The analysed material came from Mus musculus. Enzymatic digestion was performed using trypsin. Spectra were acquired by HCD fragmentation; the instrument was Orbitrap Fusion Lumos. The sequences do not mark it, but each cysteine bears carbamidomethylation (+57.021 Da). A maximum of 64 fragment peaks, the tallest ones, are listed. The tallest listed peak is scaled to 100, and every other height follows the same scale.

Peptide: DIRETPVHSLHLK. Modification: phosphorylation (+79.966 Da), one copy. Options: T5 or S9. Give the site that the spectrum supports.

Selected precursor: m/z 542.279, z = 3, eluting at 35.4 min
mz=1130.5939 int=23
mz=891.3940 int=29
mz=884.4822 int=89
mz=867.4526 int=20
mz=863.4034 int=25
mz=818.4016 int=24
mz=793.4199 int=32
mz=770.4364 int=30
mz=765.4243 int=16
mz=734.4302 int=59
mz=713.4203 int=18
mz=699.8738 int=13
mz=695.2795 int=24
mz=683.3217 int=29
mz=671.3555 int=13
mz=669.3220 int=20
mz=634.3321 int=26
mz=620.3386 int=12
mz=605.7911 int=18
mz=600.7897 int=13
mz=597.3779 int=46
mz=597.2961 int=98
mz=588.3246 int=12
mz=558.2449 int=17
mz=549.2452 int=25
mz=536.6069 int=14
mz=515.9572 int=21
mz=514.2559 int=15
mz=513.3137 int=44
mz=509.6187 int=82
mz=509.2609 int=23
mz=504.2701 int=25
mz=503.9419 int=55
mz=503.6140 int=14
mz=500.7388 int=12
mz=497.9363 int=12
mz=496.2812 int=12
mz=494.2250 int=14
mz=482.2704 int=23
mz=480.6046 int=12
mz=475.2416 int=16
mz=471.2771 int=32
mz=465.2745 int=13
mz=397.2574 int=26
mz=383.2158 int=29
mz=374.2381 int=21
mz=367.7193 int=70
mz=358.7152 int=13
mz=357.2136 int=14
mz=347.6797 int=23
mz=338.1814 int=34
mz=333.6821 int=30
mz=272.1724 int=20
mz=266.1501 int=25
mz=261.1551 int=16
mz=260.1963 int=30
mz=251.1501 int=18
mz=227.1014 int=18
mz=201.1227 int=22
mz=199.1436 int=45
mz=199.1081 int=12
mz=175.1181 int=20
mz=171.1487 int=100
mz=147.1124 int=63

Site = T5; peptide = DIRET(ph)PVHSLHLK. Looking at y6^2 at 367.7193, y5 at 597.3779 and y6 at 734.4302, the match is with T5, not with S9.

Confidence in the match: confident
Fragment matches: y1 at 147.1124, a2 at 201.1227, int LH at 251.1501, y2 at 260.1963, int HSL at 338.1814, b6-H3PO4^2 at 347.6797, y6-H2O^2 at 358.7152, y6^2 at 367.7193, y3 at 397.2574, int HSLH at 475.2416, b9-H3PO4^2 at 509.2609, parent-H3PO4^3 at 509.6187, b4 at 514.2559, parent-NH3^3 at 536.6069, b9-H2O^2 at 549.2452, b9^2 at 558.2449, b5-H3PO4 at 597.2961, y5 at 597.3779, b10-H2O^2 at 605.7911, b11-H3PO4^2 at 634.3321, b11^2 at 683.3217, b5 at 695.2795, y6 at 734.4302, b7-H3PO4 at 793.4199, a7 at 863.4034, b7 at 891.3940, b10-H3PO4 at 1130.5939
Probable second peptide in the scan: VVNGPEILNK (2+), giving b2 at 199.1436, y2 at 261.1551, y3 at 374.2381, y6 at 713.4203, y7 at 770.4364, y8 at 884.4822